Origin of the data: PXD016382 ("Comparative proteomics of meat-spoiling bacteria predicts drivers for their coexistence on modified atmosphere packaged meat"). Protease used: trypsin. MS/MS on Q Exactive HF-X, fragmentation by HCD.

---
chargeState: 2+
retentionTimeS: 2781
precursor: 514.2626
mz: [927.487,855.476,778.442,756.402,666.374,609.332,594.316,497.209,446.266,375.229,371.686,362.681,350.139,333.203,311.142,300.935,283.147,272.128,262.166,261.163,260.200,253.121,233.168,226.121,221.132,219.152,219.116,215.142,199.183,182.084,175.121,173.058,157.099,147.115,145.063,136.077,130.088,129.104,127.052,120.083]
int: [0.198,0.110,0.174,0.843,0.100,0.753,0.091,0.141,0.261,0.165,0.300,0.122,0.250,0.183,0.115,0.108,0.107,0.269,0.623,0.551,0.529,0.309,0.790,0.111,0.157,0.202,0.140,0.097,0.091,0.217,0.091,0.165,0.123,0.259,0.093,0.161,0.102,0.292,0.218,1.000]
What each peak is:
147.115 y(1)
260.200 y(2)
375.229 y(3)
446.266 y(4)
609.332 y(5)
756.402 y(6)
855.476 y(7)
173.058 b(2)
272.128 b(3)
129.104 y(1)-H2O
130.088 y(1)-NH3
145.063 a(2)
283.147 internal-FY-CO
311.142 internal-FY
350.139 internal-YAD
497.209 internal-FYAD
120.083 imm(F)
136.077 imm(Y)
Call: GDVFYADLK
P(correct): 90%
Modifications: none; Chemical formula: C48H70N10O15; Theoretical neutral mass: 1026.5022 Da; Mass error: +8.2 ppm; Cleavages seen: 7 of 8; Residues the ladder does not order: G1-D2